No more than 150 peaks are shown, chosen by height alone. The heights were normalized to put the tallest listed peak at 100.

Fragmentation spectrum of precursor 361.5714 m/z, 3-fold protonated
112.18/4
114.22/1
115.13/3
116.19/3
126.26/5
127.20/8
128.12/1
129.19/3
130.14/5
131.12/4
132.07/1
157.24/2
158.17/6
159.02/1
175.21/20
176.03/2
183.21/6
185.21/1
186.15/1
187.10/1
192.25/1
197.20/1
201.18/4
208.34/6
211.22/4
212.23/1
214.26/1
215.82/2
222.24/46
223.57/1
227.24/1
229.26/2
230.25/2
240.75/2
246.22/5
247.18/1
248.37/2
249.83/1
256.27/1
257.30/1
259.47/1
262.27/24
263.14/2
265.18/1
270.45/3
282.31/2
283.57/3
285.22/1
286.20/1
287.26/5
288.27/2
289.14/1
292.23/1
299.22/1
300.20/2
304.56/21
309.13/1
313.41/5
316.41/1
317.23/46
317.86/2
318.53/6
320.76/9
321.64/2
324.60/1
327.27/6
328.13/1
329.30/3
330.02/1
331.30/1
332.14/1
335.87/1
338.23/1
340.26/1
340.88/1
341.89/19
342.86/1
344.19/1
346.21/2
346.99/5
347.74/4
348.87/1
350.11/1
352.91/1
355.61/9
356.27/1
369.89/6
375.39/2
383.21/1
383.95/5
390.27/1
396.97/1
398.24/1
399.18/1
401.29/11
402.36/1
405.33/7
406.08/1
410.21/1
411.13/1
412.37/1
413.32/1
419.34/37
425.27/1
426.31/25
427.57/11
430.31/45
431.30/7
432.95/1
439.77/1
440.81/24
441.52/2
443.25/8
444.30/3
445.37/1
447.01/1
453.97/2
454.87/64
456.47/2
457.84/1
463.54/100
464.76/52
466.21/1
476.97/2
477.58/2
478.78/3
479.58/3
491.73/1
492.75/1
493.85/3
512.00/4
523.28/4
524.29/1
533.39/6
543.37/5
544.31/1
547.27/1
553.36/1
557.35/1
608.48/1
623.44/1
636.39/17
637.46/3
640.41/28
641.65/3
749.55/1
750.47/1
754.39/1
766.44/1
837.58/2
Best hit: [TMT6plex]-GRPLIAAR, almost certain, 99%
Mods: a TMT 6/10/11-plex tag on the N-terminus
Monoisotopic mass: 1081.6923 Da
Explained intensity: 44%
Bonds covered: 7 of 7
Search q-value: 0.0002
From protein: PH domain-containing protein (PAPYR_4931, A0ABQ8UIS6)
Residues: 303-310
Protein's organism: Paratrimastix pyriformis
Stretches of unproven order: none
Peak labels: 175.21 = y1 | 222.24 = b2(2+) | 246.22 = y2 | 287.26 = b1 | 300.20 = y3-17 | 317.23 = y3 | 320.76 = y6(2+) | 327.27 = b4(2+) | 355.61 = precursor-18(3+) | 419.34 = b6(2+) | 426.31 = b2-17 | 430.31 = y4 | 431.30 = y4 isotope | 443.25 = b2 | 444.30 = b2 isotope | 454.87 = b7(2+) | 543.37 = y5 | 544.31 = y5 isotope | 636.39 = b4-17 | 637.46 = b4-17 isotope | 640.41 = y6

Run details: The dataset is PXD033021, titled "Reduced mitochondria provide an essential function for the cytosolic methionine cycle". The biological material was derived from Paratrimastix pyriformis. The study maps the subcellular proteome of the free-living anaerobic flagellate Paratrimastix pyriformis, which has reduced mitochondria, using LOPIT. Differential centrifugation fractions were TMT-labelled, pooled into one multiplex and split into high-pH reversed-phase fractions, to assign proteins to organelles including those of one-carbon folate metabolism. The proteins had been digested by trypsin. Instrument used: Orbitrap Fusion. Fragmentation used: CID. The fragment scans are low resolution (about ±0.5 m/z).